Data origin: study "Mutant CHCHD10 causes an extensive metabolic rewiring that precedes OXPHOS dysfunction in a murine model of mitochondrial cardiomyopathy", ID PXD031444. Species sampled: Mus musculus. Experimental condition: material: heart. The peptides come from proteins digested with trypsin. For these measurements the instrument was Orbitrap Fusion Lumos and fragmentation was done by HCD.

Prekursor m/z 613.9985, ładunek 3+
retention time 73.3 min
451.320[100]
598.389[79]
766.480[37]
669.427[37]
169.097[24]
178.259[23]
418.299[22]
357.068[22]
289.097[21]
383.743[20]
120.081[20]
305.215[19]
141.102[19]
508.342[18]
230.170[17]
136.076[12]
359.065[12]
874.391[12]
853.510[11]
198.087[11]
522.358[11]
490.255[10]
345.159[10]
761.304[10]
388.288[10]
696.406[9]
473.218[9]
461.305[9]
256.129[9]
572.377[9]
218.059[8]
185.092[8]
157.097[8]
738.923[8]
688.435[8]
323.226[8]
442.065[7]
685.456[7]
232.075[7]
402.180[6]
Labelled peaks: 120.08 (imm F), 141.10 (int PA-CO), 157.10 (int SP-CO), 169.10 (int PA), 185.09 (int SP), 218.06 (b2), 232.08 (int C(+57.02)A), 256.13 (int SPA), 289.10 (b3), 305.22 (cleaved tag), 345.16 (int C(+57.02)AL), 383.74 (y4++), 402.18 (b4), 451.32 (y1), 473.22 (int C(+57.02)ALQ), 598.39 (y2), 669.43 (y3), 761.30 (b7), 766.48 (y4), 853.51 (y5), 874.39 (b8)
Interpretation: GC(+57.02)ALQC(+57.02)AILSPAFK(+304.21)
Assignment confidence: 99%
Theoretical neutral mass: 1838.9708 Da | Precursor error: +1.6 ppm | Precursor neutral mass: 1838.974 Da